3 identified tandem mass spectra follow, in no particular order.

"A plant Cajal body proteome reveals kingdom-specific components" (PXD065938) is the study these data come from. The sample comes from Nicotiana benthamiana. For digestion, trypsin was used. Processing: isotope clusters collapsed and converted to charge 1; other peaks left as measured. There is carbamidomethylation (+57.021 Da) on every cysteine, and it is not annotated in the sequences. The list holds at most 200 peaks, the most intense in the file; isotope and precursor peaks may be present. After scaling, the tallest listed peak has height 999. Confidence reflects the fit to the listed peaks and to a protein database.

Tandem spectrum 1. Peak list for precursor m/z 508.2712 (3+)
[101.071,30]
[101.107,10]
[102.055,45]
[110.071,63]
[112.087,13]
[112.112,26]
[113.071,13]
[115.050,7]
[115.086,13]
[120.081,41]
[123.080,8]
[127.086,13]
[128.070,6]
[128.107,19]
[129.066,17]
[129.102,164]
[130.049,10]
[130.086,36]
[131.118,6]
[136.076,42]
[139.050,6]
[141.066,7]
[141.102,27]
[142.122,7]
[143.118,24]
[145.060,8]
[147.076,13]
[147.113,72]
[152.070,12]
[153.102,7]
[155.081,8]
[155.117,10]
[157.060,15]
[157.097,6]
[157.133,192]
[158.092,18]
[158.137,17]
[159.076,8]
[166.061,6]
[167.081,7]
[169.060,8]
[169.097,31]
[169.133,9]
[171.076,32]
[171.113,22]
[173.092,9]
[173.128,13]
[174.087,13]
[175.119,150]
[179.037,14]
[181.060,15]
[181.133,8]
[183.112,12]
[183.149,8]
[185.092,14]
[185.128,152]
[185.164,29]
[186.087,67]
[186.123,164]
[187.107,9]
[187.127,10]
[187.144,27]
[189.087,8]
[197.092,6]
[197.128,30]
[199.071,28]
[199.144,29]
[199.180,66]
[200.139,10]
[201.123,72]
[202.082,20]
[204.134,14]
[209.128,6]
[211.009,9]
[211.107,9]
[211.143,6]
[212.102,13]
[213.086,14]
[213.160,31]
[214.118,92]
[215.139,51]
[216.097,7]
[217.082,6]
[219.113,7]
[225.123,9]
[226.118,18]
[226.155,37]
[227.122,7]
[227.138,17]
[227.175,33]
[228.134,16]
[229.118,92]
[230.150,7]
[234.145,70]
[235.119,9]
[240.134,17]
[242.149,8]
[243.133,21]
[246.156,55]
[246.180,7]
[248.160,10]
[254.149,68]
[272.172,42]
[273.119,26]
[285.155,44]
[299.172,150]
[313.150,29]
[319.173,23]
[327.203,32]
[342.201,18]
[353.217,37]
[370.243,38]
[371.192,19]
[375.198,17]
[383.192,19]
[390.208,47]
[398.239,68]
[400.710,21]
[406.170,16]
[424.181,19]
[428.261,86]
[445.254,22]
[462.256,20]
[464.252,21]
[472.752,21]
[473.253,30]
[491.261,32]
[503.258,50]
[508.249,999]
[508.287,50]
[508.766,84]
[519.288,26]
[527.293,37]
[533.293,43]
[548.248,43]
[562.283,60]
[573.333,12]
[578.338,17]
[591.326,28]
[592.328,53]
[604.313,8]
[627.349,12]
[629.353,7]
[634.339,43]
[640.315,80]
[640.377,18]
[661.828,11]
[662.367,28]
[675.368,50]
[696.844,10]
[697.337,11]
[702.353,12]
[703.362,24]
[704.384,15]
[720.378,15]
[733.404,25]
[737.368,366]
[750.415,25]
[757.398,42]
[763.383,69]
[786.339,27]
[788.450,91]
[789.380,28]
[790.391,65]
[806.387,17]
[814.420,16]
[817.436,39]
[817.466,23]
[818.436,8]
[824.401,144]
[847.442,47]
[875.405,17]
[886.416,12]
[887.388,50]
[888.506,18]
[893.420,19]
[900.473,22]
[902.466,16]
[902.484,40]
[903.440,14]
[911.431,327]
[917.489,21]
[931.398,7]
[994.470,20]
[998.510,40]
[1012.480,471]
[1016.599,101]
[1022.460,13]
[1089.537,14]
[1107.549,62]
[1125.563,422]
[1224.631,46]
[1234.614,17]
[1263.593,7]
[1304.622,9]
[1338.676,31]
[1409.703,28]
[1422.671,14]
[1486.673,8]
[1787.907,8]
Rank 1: LANVLTSSPHQEAR 0.99
Peak identities: 175.119 [y(1) +R], 246.156 [y(2) +A], 375.198 [y(3) +E], 503.258 [y(4) +Q], 640.315 [y(5) +H], 737.368 [y(6) +P], 824.401 [y(7) +S], 911.431 [y(8) +S], 1012.480 [y(9) +T], 1125.563 [y(10) +L], 1224.631 [y(11) +V], 1338.676 [y(12) +N], 1409.703 [y(13) +A], 185.128 [b(2) +LA], 299.172 [b(3) +N], 398.239 [b(4) +V], 158.092 [y(1)-NH3], 806.387 [y(7)-H2O], 893.420 [y(8)-H2O], 994.470 [y(9)-H2O], 1107.549 [y(10)-H2O], 696.844 [y(13)-NH3 2+], 157.133 [a(2)], 370.243 [a(4)], 157.097 [internal SP-CO], 167.081 [internal SP-H2O], 171.076 [internal TS-H2O], 185.092 [internal SP], 185.164 [internal VL-CO], 186.087 [internal AN], 186.123 [internal NV-CO], 187.144 [internal LT-CO], 189.087 [internal TS], 197.128 [internal LT-H2O], 213.160 [internal VL], 214.118 [internal NV], 215.139 [internal LT], 235.119 [internal PH], 285.155 [internal ANV], 327.203 [internal NVL], 101.071 [imm Q], 102.055 [imm E], 110.071 [imm H], 112.087 [imm R-NH3], 158.137 [a(2) isotope], 187.127 [internal NV-CO isotope]

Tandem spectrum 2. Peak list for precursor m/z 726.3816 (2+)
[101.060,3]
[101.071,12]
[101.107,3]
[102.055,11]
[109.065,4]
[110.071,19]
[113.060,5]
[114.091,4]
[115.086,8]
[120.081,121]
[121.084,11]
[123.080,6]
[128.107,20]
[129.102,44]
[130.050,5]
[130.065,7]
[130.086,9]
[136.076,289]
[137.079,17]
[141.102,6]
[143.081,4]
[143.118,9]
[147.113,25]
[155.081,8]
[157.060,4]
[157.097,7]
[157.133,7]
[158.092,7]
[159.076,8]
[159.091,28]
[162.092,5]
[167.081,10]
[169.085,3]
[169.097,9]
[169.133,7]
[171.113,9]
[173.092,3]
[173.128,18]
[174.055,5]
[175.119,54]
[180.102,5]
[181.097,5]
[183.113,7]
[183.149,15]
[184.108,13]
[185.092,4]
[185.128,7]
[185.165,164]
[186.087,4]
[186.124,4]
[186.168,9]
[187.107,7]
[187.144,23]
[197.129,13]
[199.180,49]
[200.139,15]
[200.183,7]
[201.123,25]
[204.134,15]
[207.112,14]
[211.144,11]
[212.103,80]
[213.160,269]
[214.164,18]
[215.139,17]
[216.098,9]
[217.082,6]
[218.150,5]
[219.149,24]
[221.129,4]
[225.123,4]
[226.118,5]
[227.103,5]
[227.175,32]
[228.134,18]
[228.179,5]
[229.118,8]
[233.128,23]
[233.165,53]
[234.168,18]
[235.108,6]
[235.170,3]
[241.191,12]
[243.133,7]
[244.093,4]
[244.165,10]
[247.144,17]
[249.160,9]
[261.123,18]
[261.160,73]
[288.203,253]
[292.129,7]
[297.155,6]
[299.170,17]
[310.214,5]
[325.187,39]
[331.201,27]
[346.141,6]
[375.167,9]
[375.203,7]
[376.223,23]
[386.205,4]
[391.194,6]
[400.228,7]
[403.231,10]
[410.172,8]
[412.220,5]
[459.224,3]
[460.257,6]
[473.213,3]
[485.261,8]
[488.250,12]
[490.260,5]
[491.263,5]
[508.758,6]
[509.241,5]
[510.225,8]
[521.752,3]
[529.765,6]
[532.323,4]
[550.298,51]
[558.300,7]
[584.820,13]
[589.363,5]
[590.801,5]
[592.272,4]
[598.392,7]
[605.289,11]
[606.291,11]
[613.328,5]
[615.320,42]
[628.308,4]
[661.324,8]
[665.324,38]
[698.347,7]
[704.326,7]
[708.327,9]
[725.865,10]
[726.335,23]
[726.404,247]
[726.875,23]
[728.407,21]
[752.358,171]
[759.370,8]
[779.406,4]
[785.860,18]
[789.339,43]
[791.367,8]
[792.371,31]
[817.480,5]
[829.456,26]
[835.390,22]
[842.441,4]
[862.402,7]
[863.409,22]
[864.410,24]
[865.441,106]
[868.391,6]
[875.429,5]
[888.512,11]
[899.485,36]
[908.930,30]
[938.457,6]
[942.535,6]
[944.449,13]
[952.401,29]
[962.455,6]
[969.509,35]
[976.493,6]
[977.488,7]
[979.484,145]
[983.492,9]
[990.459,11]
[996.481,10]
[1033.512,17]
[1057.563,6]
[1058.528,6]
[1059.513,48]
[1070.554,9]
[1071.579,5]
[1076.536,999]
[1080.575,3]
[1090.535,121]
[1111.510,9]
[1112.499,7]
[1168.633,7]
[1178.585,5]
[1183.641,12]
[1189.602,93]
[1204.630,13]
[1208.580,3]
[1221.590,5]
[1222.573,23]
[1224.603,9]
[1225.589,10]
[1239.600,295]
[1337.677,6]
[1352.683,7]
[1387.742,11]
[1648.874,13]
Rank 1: VLYPNLSDFDIR 0.99
Peak identities: 175.119 [y(1) +R], 288.203 [y(2) +I], 403.231 [y(3) +D], 550.298 [y(4) +F], 665.324 [y(5) +D], 752.358 [y(6) +S], 865.441 [y(7) +L], 979.484 [y(8) +N], 1076.536 [y(9) +P], 1239.600 [y(10) +Y], 1352.683 [y(11) +L], 213.160 [b(2) +VL], 376.223 [b(3) +Y], 158.092 [y(1)-NH3], 386.205 [y(3)-NH3], 962.455 [y(8)-NH3], 1058.528 [y(9)-H2O], 1059.513 [y(9)-NH3], 529.765 [y(9)-H2O 2+], 1221.590 [y(10)-H2O], 1222.573 [y(10)-NH3], 185.165 [a(2)], 173.128 [internal LS-CO], 183.113 [internal LS-H2O], 184.108 [internal PN-CO], 200.139 [internal NL-CO], 201.123 [internal LS], 212.103 [internal PN], 228.134 [internal NL], 229.118 [internal DI], 233.128 [internal YP-CO], 261.123 [internal YP], 325.187 [internal PNL], 375.167 [internal YPN], 412.220 [internal PNLS], 488.250 [internal LYPN], 120.081 [imm F], 136.076 [imm Y], 121.084 [imm F isotope], 137.079 [imm Y isotope], 186.168 [a(2) isotope], 214.164 [b(2) isotope]

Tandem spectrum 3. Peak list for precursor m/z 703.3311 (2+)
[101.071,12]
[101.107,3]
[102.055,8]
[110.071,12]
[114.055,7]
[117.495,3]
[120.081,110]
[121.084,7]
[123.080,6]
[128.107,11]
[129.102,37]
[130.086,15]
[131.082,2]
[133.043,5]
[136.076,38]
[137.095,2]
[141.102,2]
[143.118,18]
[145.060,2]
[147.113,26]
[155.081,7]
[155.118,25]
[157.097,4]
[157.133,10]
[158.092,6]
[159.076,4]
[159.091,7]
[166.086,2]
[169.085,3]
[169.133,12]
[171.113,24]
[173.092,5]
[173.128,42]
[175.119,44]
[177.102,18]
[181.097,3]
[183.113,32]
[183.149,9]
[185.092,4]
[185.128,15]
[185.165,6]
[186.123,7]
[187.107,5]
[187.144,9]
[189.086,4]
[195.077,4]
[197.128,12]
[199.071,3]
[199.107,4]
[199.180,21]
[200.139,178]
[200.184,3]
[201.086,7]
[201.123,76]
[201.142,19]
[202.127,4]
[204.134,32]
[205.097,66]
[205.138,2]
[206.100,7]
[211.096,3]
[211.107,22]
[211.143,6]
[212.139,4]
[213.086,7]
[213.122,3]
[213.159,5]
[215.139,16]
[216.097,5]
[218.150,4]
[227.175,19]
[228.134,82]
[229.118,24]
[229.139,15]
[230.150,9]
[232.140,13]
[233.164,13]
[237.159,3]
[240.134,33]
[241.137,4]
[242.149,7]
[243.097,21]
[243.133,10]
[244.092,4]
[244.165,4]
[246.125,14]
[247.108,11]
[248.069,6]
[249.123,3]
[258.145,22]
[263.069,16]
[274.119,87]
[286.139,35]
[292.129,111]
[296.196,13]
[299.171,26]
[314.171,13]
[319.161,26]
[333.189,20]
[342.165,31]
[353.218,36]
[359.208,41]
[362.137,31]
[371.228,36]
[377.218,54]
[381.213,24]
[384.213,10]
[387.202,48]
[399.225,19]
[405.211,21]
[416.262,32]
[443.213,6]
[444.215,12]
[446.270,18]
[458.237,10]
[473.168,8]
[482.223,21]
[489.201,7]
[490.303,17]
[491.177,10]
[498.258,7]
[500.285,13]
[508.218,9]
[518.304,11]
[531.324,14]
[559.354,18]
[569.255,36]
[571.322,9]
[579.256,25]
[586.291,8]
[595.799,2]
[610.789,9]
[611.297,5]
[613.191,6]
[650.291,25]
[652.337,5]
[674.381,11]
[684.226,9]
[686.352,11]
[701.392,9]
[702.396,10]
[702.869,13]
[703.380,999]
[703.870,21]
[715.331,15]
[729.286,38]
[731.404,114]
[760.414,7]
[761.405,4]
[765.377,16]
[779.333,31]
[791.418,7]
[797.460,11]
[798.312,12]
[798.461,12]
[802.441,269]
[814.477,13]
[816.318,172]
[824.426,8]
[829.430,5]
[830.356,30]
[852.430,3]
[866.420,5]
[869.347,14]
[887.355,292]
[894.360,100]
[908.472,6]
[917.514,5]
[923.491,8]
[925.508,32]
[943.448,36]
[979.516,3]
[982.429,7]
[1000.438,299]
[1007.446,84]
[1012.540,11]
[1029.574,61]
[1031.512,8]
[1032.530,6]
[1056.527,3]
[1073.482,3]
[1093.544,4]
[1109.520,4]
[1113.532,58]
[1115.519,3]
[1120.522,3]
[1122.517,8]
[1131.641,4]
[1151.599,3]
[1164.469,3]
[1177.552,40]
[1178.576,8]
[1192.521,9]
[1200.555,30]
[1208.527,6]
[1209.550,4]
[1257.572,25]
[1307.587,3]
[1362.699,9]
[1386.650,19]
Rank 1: EVGLLDEAAM[Oxidation]EGR 0.90
Peak identities: 175.119 [y(1) +R], 232.140 [y(2) +G], 508.218 [y(4) +M[Oxidation]E], 579.256 [y(5) +A], 650.291 [y(6) +A], 779.333 [y(7) +E], 894.360 [y(8) +D], 1007.446 [y(9) +L], 1120.522 [y(10) +L], 1177.552 [y(11) +G], 229.118 [b(2) +EV], 286.139 [b(3) +G], 399.225 [b(4) +L], 158.092 [y(1)-NH3], 586.291 [y(6)-CH4SO], 943.448 [y(9)-CH4SO], 1056.527 [y(10)-CH4SO], 211.107 [b(2)-H2O], 381.213 [b(4)-H2O], 102.055 [a(1)], 201.123 [a(2)], 258.145 [a(3)], 371.228 [a(4)], 202.127 [a(2) isotope]
Likely also present: FGSILASCSYDGK [z=2] - 147.113 [y(1)], 204.134 [y(2)], 205.097 [b(2)], 292.129 [b(3)], 319.161 [y(3)], 405.211 [b(4)], 482.223 [y(4)], 569.255 [y(5)], 729.286 [y(6)], 816.318 [y(7)], 887.355 [y(8)], 1000.438 [y(9)], 1200.555 [y(11)], 1257.572 [y(12)]